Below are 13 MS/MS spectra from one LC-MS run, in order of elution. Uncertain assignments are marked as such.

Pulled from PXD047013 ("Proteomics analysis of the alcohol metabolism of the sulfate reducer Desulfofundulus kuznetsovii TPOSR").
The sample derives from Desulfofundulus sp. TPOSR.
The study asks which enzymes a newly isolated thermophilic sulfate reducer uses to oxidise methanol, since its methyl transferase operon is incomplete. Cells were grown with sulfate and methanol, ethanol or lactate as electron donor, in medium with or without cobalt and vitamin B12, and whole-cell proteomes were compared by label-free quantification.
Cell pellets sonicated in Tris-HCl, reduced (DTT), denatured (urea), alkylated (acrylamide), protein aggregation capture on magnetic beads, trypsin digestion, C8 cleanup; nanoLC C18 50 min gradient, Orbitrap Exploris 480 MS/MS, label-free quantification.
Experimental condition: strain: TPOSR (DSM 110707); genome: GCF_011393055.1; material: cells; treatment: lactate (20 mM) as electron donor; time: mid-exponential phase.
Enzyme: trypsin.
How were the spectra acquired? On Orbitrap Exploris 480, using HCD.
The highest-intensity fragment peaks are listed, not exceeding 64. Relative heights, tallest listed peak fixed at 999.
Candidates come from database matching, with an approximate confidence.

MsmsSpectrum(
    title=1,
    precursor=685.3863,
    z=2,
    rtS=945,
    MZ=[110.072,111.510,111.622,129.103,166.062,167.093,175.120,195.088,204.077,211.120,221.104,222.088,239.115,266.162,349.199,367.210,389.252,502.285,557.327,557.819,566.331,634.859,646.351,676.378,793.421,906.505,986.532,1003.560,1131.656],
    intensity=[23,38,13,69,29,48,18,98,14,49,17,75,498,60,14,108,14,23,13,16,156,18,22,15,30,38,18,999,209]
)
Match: THKPLFQE(+14.02)TVR
Confidence in the match: moderate, 75%
Could also be: THKPLFQETVR(+14.02) (very low, 5%)
Positional isomers that this scan does not fully resolve.
What each peak is for the leading candidate: y8 at 1003.560; b2 at 239.115; y9 at 1131.656; y9++ at 566.331; b3 at 367.210; internal HK at 266.162; a2 at 211.120; y7 at 906.505; y6 at 793.421; y8++ at 502.285; Imm-H at 110.072; y5 at 646.351; y1 at 175.120; y8-NH3 at 986.532; y10++ at 634.859; b2-H2O at 221.104; y9-NH3++ at 557.819; precursor-H2O++ at 676.378; b3-H2O at 349.199; y9-H2O++ at 557.327

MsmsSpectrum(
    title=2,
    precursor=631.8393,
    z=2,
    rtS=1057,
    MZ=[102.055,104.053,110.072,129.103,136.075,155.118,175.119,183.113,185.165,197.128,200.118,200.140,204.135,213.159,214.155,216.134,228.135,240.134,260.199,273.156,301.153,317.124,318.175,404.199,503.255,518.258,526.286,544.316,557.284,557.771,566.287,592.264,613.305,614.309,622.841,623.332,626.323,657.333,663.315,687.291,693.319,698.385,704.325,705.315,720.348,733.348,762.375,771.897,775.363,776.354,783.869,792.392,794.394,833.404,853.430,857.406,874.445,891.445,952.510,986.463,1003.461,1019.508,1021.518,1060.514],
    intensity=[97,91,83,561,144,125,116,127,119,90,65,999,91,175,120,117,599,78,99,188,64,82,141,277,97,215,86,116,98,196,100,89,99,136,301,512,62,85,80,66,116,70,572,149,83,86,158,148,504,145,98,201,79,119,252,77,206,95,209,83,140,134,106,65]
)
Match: QINLHMHEKL
Confidence in the match: low, 50%
Could also be: QLNLHMHEKL (low, 50%)
I/L variants: identical fragment masses.
What each peak is for the leading candidate: precursor-NH3++ at 623.332; precursor-H2O++ at 622.841; b7 at 874.445; b9-NH3++ at 557.771; b8 at 1003.461; a2 at 214.155; y8 at 1021.518; b9++ at 566.287; y2 at 260.199; b9-H2O++ at 557.284; Imm-E at 102.055; Imm-M at 104.053; y4 at 526.286; y5 at 657.333; b8-NH3 at 986.463; Imm-H at 110.072; b6-NH3 at 720.348; y6 at 794.394; b7-NH3 at 857.406

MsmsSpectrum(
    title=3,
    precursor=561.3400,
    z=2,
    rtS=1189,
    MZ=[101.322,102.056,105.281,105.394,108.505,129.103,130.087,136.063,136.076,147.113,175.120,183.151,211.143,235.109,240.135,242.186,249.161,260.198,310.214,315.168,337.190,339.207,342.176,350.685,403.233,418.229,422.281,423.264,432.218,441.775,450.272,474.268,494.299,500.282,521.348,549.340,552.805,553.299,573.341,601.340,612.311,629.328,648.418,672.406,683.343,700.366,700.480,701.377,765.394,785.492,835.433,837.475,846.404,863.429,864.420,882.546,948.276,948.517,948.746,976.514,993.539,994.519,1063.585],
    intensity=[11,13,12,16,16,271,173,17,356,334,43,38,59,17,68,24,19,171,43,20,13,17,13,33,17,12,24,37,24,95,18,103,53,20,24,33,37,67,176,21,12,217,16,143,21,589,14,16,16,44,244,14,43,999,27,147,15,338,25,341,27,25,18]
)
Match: (-18.01)-EKPLVVALDR
Confidence in the match: moderate, 65%
Could also be: none
What each peak is: y5 at 573.341; y8 at 882.546; y6 at 672.406; y4 at 474.268; y8++ at 441.775; b2 at 240.135; y7 at 785.492; y1 at 175.120; b5 at 549.340; a5 at 521.348; a4 at 422.281; b4 at 450.272; y3 at 403.233; b6 at 648.418; b3 at 337.190; Imm-E at 102.056

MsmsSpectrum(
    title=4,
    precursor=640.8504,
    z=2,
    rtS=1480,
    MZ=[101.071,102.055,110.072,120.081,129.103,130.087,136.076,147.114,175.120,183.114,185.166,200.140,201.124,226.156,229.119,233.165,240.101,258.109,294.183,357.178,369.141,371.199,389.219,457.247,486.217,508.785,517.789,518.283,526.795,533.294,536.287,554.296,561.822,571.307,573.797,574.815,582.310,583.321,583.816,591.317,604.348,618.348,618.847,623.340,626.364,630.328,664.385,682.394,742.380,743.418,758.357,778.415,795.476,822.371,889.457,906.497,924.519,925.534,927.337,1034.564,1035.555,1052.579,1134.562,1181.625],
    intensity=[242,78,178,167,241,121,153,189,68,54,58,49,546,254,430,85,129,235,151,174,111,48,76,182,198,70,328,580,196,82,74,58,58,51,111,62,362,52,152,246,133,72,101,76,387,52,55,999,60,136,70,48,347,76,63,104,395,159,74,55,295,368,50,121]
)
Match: VEQELPKYFK
Confidence in the match: very high, 99%
Could also be: none
Calculated monoisotopic mass: 1279.6812 Da
Mass error: +3.9 ppm
Matched intensity: 72%
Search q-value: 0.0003
Termini: one end was not made by the enzyme
What each peak is: y5 at 682.394; y8-NH3++ at 518.283; a2 at 201.124; b2 at 229.119; y7 at 924.519; y8 at 1052.579; y9-H2O++ at 582.310; y6 at 795.476; y8-H2O++ at 517.789; y8-NH3 at 1035.555; internal PK at 226.156; y9++ at 591.317; Imm-Q at 101.071; y1-H2O at 129.103; internal EQ at 258.109; b4 at 486.217; y8++ at 526.795; y1 at 147.114; y3 at 457.247; b3 at 357.178; Imm-F at 120.081; Imm-Y at 136.076; y2 at 294.183; internal EQ-H2O at 240.101; y9 at 1181.625; y1-NH3 at 130.087; Imm-E at 102.055; internal PKY at 389.219; internal PKYF at 536.287; y8-H2O at 1034.564

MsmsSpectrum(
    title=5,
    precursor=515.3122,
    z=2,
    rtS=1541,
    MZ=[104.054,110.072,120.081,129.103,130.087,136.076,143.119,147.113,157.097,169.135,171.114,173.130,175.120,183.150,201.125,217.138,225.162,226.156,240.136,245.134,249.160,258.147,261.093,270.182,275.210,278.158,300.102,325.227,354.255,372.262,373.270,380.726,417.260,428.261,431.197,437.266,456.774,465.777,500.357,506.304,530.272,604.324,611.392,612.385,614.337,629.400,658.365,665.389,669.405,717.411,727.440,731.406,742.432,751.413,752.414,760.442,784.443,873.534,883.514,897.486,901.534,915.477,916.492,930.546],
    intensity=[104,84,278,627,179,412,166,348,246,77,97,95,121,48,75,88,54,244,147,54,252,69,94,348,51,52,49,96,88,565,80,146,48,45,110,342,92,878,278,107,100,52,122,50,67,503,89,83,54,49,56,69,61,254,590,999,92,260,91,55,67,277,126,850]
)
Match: VGLMEKPKK
Confidence in the match: very high, 99%
Could also be: none
Calculated monoisotopic mass: 1028.6052 Da
Mass error: +4.5 ppm
Matched intensity: 69%
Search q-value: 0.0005
Termini: one end was not made by the enzyme
What each peak is: y6 at 760.442; y8++ at 465.777; y8 at 930.546; a2 at 129.103; y3 at 372.262; y5 at 629.400; b3 at 270.182; y1 at 147.113; y7++ at 437.266; y4 at 500.357; y7 at 873.534; b2 at 157.097; internal KP at 226.156; y1-NH3 at 130.087; internal GL-CO at 143.119; internal EK-H2O at 240.136; y6++ at 380.726; y5-H2O at 611.392; internal GLME at 431.197; precursor-H2O++ at 506.304; Imm-M at 104.054; b5 at 530.272; internal GL at 171.114; internal ME at 261.093; y8-H2O++ at 456.774; b8 at 883.514; b6 at 658.365; internal LM-CO at 217.138; internal EK at 258.147; y6-H2O at 742.432; internal LM at 245.134; y2 at 275.210; y7-H2O++ at 428.261

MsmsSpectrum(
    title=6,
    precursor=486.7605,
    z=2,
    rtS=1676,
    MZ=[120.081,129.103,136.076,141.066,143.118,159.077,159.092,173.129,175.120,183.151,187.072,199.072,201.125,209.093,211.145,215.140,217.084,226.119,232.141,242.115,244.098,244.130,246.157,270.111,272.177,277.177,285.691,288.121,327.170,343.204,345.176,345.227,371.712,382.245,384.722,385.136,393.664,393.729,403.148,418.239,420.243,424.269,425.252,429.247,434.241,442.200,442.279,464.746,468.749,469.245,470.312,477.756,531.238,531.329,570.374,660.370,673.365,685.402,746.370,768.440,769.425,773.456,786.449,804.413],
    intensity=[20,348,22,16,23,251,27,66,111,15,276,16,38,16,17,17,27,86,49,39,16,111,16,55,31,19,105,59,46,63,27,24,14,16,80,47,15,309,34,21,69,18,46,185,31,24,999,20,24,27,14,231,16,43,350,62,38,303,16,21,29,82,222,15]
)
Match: DATDKPLGR
Confidence in the match: very high, 99%
Could also be: none
Calculated monoisotopic mass: 971.5036 Da
Mass error: +2.9 ppm
Matched intensity: 77%
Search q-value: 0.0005
Termini: one end was not made by the enzyme
What each peak is: y4 at 442.279; y5 at 570.374; y7++ at 393.729; y6 at 685.402; b2 at 187.072; a2 at 159.077; precursor-H2O++ at 477.756; y7 at 786.449; y8++ at 429.247; internal DK at 244.130; y1 at 175.120; y5++ at 285.691; y7-H2O++ at 384.722; y8-H2O++ at 420.243; y6++ at 343.204; b3 at 288.121; b3-H2O at 270.111; y2 at 232.141; b4-H2O at 385.136; internal TDK-H2O at 327.170; y4-NH3 at 425.252; b4 at 403.148; y7-NH3 at 769.425; internal TDK at 345.176; internal TD at 217.084; y3 at 345.227; y7-H2O at 768.440; y5-NH3++ at 277.177; y4-H2O at 424.269; internal PL at 211.145; b5 at 531.238; internal TD-H2O at 199.072; internal PL-CO at 183.151

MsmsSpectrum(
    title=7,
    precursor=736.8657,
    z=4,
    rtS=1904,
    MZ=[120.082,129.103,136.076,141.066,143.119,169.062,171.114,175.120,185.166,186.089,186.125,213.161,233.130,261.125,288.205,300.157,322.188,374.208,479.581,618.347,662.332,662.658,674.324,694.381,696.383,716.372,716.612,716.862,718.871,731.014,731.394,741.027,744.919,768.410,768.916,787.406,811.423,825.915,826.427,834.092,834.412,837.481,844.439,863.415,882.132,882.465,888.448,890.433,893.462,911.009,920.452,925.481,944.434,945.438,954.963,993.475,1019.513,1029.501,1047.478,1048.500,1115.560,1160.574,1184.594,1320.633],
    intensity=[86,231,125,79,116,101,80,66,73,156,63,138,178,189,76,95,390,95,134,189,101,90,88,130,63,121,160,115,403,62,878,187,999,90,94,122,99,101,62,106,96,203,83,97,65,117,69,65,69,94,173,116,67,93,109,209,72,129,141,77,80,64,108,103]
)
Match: VGVDGVM(+15.99)LVAPYYN(+0.98)KPSQDGLYEHFK at M+1
Confidence in the match: low, 45%
Could also be: VGVDGVM(+15.99)LVAPYYNKPSQDGLYEHFK at M+2 (very low, 15%)
The extra dalton could be deamidation or an isotope peak.
What each peak is for the leading candidate: a2 at 129.103; y17++ at 1029.501; Imm-Y at 136.076; b8 at 787.406; y11 at 1320.633; y15++ at 945.438; b7 at 674.324; Imm-F at 120.082; y7 at 893.462

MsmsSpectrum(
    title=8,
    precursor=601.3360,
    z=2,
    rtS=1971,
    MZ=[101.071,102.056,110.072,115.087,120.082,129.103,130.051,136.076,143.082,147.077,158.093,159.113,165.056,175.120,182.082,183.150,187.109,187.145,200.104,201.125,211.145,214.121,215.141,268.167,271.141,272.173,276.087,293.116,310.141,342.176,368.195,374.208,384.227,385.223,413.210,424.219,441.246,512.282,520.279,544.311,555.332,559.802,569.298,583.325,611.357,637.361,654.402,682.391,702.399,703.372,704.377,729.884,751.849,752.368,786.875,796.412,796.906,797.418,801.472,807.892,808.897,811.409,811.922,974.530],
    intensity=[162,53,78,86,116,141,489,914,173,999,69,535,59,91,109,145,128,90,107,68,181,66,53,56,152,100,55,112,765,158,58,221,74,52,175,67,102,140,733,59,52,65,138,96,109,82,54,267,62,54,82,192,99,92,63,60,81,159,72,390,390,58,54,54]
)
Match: AAAQAVGLPLYQ
Confidence in the match: very high, 99%
Could also be: none
Calculated monoisotopic mass: 1200.6503 Da
Mass error: +6.0 ppm
Matched intensity: 58%
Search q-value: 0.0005
Termini: one end was not made by the enzyme
What each peak is: y1 at 147.077; Imm-Y at 136.076; y2 at 310.141; y4 at 520.279; y1-NH3 at 130.051; b8 at 682.391; internal PLY at 374.208; internal LP at 211.145; b5 at 413.210; b2 at 143.082; Imm-Q at 101.071; b4 at 342.176; internal AAQ at 271.141; internal LP-CO at 183.150; b6 at 512.282; b7 at 569.298; y2-NH3 at 293.116; internal AQ at 200.104; a2 at 115.087; b3 at 214.121; internal GLP at 268.167; a5 at 385.223

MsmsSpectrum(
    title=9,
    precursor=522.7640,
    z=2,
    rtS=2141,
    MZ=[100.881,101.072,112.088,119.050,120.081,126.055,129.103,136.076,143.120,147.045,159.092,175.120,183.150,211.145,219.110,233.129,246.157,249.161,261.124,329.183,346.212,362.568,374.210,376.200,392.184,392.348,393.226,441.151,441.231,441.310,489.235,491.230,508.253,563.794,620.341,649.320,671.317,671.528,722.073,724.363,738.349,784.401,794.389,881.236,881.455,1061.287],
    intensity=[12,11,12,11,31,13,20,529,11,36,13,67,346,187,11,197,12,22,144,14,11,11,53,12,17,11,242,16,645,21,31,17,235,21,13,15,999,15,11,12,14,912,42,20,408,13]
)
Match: YPLYDFAR
Confidence in the match: very high, 99%
Could also be: none
Calculated monoisotopic mass: 1043.5076 Da
Mass error: +5.6 ppm
Matched intensity: 93%
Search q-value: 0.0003
Termini: one end was not made by the enzyme
What each peak is: y5 at 671.317; y6 at 784.401; y7++ at 441.231; Imm-Y at 136.076; y7 at 881.455; internal PL-CO at 183.150; y3 at 393.226; y4 at 508.253; a2 at 233.129; internal PL at 211.145; b2 at 261.124; y1 at 175.120; b3 at 374.210; Imm-F at 120.081; internal PLYD at 489.235; internal LYD at 392.184; y4-NH3 at 491.230; Imm-R-NH3 at 112.088; y3-NH3 at 376.200; y2 at 246.157; a3 at 346.212

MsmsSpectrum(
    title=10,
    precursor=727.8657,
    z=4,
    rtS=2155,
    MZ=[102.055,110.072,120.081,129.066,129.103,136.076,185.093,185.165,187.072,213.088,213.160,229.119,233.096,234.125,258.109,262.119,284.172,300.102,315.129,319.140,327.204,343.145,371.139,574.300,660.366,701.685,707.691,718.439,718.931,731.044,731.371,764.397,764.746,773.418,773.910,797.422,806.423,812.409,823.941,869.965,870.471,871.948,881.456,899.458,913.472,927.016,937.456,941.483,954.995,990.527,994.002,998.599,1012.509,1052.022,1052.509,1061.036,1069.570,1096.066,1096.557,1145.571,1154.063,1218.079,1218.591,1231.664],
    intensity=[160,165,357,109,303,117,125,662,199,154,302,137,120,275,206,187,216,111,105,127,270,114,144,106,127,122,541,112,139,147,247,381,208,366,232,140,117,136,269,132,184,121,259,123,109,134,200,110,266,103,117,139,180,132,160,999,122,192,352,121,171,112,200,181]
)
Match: EMGAEVVGFLMMSHTVDKEKIAEQAR at M+2
Confidence in the match: high, 90%
Could also be: none
Calculated monoisotopic mass: 2905.4136 Da
Matched intensity: 20%
What each peak is: Imm-F at 120.081; y19+++ 13C at 731.371; y16++ at 937.456; y19++ at 1096.066; Imm-H at 110.072; a1 at 102.055; y19+++ at 731.044; b4-H2O at 371.139; y14-H2O++ at 797.422; y20++ at 1145.571; y15++ at 871.948; a2 at 233.096; y17++ at 994.002; y14++ at 806.423; b3-H2O at 300.102; y5 at 574.300

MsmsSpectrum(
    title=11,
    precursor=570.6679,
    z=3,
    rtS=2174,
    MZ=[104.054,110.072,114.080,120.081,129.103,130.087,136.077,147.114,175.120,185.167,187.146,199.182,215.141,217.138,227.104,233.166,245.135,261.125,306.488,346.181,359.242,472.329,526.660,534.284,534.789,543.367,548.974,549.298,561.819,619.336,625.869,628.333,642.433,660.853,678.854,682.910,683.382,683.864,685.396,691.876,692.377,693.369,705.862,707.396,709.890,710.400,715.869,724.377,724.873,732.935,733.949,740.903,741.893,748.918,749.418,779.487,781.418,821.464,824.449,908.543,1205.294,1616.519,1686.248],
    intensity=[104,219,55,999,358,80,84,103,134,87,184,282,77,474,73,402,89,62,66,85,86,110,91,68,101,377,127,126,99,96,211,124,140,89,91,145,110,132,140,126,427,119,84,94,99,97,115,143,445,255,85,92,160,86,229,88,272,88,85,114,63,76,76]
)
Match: MITIKDVEHVALLAR at M+1
Confidence in the match: very high, 99%
Could also be: none
Calculated monoisotopic mass: 1707.9706 Da
Matched intensity: 29%
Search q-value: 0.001
What each peak is: a2 at 217.138; y5 at 543.367; y13++ at 732.935; Imm-H at 110.072; y11++ at 625.869; y6 at 642.433; y1 at 175.120; y8 at 908.543; y4 at 472.329; Imm-M at 104.054; b9++ 13C at 534.789; y10++ at 561.819; b11++ at 619.336; b2 at 245.135; y7 at 779.487; y3 at 359.242; b3 at 346.181; b9++ at 534.284

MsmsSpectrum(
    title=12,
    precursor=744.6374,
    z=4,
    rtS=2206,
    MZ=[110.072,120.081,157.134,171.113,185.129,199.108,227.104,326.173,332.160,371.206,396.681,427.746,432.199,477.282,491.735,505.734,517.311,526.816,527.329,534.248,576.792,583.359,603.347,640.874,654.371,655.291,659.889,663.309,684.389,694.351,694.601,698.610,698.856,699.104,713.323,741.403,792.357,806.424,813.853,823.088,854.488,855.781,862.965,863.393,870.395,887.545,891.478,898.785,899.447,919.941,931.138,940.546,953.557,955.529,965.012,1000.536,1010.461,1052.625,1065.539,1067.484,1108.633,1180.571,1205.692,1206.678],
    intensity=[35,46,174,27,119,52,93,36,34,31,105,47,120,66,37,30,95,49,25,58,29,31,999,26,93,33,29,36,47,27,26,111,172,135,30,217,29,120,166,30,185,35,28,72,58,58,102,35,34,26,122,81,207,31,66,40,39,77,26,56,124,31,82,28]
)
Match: no reliable match

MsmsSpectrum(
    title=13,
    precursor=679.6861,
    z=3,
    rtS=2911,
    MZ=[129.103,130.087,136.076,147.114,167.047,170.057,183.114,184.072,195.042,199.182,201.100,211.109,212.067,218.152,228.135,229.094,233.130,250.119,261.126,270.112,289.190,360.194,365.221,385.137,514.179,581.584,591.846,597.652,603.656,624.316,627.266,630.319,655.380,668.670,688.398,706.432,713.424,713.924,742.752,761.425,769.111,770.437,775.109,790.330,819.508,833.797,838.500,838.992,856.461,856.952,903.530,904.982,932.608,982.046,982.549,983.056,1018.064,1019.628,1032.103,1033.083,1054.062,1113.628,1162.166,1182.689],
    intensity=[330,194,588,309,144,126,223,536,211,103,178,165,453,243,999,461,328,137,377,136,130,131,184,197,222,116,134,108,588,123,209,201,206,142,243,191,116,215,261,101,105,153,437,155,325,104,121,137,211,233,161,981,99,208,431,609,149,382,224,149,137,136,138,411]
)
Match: no confident match